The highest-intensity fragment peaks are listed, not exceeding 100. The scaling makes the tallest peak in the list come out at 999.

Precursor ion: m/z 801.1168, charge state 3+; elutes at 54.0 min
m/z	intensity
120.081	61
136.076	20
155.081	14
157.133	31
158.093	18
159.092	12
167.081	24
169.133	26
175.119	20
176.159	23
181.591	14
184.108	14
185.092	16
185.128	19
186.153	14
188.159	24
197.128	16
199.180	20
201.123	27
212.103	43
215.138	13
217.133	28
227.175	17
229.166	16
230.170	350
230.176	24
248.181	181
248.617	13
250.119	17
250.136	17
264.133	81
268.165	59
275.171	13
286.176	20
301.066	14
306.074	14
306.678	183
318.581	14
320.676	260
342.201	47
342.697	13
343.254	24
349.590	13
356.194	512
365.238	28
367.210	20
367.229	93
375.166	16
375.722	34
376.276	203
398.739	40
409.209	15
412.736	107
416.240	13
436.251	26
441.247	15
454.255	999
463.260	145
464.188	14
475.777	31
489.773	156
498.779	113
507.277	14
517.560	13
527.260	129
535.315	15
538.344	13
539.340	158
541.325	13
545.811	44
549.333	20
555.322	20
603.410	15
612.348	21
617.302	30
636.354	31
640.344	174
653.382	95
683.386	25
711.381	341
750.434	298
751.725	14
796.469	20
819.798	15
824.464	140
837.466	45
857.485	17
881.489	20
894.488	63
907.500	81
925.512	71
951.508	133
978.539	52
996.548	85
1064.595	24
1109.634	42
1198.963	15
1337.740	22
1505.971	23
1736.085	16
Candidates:
#1 (tmt)-HC(cam)LALTALLDLGGSPNYK(tmt) (very high, 99%)
Modified residues: a TMT 6/10/11-plex tag on the N-terminus, carbamidomethylation on C2 and a TMT 6/10/11-plex tag on K18
Molecular formula: C102[13C]8H179N25[15N]2O30S
Precursor error: +1.9 ppm
Intensity explained: 81%
Neutral mass: 2400.329 Da
Residues the ladder does not order: L9-D10
Identified fragments:
- 136.076: imm. Y
- 157.133: int LA-28
- 167.081: int SP-18
- 184.108: int PN-28
- 185.092: int SP
- 185.128: int LA
- 197.128: int LT-18
- 199.180: int LL-28
- 212.103: int PN
- 215.138: int LT
- 227.175: int LL
- 230.170: whole tag
- 264.133: b2(2+)
- 268.165: int ALT-18
- 286.176: int ALT
- 320.676: b3(2+)
- 342.201: int LLD
- 356.194: b4(2+)
- 367.210: y4-17(2+)
- 367.229: b1
- 375.166: int PNY
- 375.722: y4(2+)
- 376.276: y1
- 412.736: b5(2+)
- 454.255: b6-18(2+)
- 463.260: b6(2+)
- 489.773: b7-18(2+)
- 498.779: b7(2+)
- 527.260: b2
- 539.340: y2
- 555.322: b8(2+)
- 612.348: a3
- 636.354: y3-17
- 640.344: b3
- 653.382: y3
- 683.386: a4
- 711.381: b4
- 750.434: y4
- 796.469: a5
- 824.464: b5
- 837.466: y5
- 894.488: y6
- 907.500: b6-18
- 925.512: b6
- 951.508: y7
- 978.539: b7-18
- 996.548: b7
- 1064.595: y8
- 1109.634: b8
- 1337.740: b10

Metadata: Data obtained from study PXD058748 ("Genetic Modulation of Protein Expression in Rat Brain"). organism=Rattus norvegicus. The sample: material: whole brain. Proteins were subjected to digestion with trypsin. The instrument was Orbitrap Fusion, and the fragmentation method was HCD.